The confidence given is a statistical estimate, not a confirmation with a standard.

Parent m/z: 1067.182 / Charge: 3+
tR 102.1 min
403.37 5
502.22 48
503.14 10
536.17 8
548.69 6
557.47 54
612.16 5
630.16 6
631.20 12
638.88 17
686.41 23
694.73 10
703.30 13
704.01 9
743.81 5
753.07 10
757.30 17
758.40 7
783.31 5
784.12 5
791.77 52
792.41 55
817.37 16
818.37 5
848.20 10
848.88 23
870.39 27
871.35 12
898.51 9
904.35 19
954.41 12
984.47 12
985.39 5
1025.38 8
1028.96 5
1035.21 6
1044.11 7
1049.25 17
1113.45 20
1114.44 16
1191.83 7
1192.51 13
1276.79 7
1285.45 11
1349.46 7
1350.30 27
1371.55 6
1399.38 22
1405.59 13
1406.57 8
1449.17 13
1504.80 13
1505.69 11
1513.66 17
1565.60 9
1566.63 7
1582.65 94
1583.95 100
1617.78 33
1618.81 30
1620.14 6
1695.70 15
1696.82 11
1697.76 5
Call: [TMT6plex]-NSAPSALNEYEVLPNGC[Carbamidomethyl]EAHWEVVER [99%]
Modified residues: a TMT 6/10/11-plex tag on the N-terminus and carbamidomethylation on C17
Calculated monoisotopic mass: 3198.5243 Da
Backbone bonds with an ion: 16 of 25
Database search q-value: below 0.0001
From protein: TBC1 domain family member 13 (Tbc1d13, Q8R3D1)
Taxon: Mus musculus
Precursor neutral mass: 3198.524 Da
Order not shown by the fragments: N1-A6, P14-N15, G16-E18, E22-V23
Peak annotations: 502.22 -> y4 or b3 | 557.47 -> b9++ | 631.20 -> y5 | 638.88 -> b10++ | 686.41 -> y11++ or b5 | 703.30 -> b11++ | 757.30 -> b6 | 758.40 -> b6 iso1 | 791.77 -> y13++ | 817.37 -> y6 | 818.37 -> y6 iso1 | 848.20 -> y14++ | 870.39 -> b7 | 871.35 -> b7 iso1 | 954.41 -> y7 | 984.47 -> b8 | 985.39 -> b8 iso1 | 1025.38 -> y8 | 1044.11 -> y17++ | 1113.45 -> b9 | 1114.44 -> b9 iso1 | 1192.51 -> b20++ | 1285.45 -> b21++ | 1371.55 -> y11 | 1399.38 -> b23++ | 1405.59 -> b11 | 1406.57 -> b11 iso1 | 1449.17 -> b24++ | 1504.80 -> b12 or b25-NH3++ | 1513.66 -> b25++ | 1565.60 -> y13-NH3 | 1566.63 -> y13-NH3 iso1 | 1582.65 -> y13 | 1617.78 -> b13 | 1618.81 -> b13 iso1 | 1695.70 -> y14

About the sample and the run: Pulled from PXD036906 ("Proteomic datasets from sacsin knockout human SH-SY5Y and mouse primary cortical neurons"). The sample was obtained from Mus musculus. Peptides were produced with trypsin as the protease. Fragmentation was done with CID. The fragment scans are low resolution (about ±0.5 m/z).